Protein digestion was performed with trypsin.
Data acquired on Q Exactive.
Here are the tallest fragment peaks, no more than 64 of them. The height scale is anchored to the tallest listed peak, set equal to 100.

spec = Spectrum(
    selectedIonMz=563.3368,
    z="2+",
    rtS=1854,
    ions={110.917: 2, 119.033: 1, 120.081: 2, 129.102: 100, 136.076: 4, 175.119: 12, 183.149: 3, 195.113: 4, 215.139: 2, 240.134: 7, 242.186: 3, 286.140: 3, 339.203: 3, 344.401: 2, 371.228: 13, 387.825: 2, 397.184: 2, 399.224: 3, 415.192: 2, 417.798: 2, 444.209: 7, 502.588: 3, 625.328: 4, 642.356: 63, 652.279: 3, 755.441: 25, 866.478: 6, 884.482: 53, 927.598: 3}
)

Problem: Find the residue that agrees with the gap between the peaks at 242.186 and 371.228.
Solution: They sit 129.042 apart, and that matches glutamate (E) (residue mass 129.043).

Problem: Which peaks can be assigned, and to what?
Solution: 175.119 (y1 +R), 642.356 (y5), 755.441 (y6 +L), 884.482 (y7 +E), 242.186 (b2 +IK), 371.228 (b3 +E), 415.192 (y3-17), 625.328 (y5-17), 866.478 (y7-18), 339.203 (internal PIQ)

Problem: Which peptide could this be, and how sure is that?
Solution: IKELPIQER
Conf.: firm
Lower-ranked matches: none